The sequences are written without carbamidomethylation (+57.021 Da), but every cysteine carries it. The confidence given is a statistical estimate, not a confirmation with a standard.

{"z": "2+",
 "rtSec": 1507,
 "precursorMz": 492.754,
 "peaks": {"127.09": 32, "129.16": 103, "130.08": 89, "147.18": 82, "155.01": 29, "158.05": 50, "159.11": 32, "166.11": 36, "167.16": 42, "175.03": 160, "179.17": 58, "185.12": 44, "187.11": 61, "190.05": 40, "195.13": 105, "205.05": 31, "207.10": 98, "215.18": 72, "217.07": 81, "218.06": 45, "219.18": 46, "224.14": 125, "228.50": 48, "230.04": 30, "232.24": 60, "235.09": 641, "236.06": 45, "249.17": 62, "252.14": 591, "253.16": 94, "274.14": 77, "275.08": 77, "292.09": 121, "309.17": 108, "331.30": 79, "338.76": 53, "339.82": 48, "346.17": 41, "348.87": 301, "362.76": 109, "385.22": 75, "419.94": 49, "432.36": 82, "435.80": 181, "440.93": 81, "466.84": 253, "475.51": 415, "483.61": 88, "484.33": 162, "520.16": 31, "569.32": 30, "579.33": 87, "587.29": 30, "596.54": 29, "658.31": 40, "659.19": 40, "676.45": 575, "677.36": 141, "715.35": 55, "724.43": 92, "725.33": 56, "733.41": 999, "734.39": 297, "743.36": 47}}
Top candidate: NHGPFTVGR
Probability correct: 99%
Also possible: none
Mods: none; Elemental formula: C43H65N15O12; Share of listed intensity explained: 57%; Bond coverage: 8 of 8; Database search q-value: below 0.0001; Organism: Mycolicibacterium smegmatis; Measured neutral mass: 983.493 Da; Order taken from the database: none
Peak assignments:
175.03,y1
215.18,y2-NH3
224.14,a2
232.24,y2
235.09,b2-NH3
252.14,b2
292.09,b3-NH3
309.17,b3
331.30,y3
338.76,y6^2
432.36,y4
435.80,y8^2
483.61,parent-H2O^2
579.33,y5
658.31,y6-H2O
676.45,y6
677.36,y6 isotope
715.35,y7-H2O
733.41,y7
734.39,y7 isotope

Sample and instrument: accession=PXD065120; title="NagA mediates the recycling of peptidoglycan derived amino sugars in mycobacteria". The sample was obtained from Mycolicibacterium smegmatis. Conditions of this sample: material: whole cells; medium: Middlebrook 7H9; time: mid-exponential phase (OD600 0.8); genotype: nagA deletion mutant. The digest was prepared with trypsin. Data were collected on Orbitrap Fusion. Fragment m/z values are accurate only to about 0.5.